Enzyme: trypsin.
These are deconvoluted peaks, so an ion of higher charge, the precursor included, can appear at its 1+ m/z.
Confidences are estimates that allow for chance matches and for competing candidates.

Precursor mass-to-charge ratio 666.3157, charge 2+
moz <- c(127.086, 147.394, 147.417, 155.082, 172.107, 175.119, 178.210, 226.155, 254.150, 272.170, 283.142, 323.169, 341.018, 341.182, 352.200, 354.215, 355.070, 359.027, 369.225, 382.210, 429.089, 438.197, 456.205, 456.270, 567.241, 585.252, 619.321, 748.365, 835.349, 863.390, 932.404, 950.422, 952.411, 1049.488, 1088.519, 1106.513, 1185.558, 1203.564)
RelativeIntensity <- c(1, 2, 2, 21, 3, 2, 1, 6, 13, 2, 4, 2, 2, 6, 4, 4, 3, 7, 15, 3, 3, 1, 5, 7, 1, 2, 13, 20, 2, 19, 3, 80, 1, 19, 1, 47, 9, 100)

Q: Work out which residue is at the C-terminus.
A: R = arginine.

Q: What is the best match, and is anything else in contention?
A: GAPGVSDEYSPPR - firm, 99%

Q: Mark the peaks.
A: {"1203.564": "y11", "950.422": "y8", "1106.513": "y10", "155.082": "PG internal", "748.365": "y6", "863.390": "y7", "1049.488": "y9", "369.225": "y3", "619.321": "y5", "254.150": "PGV internal", "1185.558": "y11-H2O", "341.182": "PGVS internal", "283.142": "b4", "354.215": "a5", "352.200": "y3-NH3", "382.210": "b5", "932.404": "y8-H2O", "272.170": "y2", "585.252": "PGVSDE internal", "175.119": "y1", "127.086": "PG-CO internal"}

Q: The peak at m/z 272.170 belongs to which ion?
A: m/z 272.170 is due to y2, that is, the last 2 residues (PR), charge 1+.

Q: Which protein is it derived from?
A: Protein tweety homolog (LOC113494750, A0A7E5VL22, Trichoplusia ni), residues 2 to 14.

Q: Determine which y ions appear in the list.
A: y1, y2, y3, y5, y6, y7, y8, y9, y10 and y11.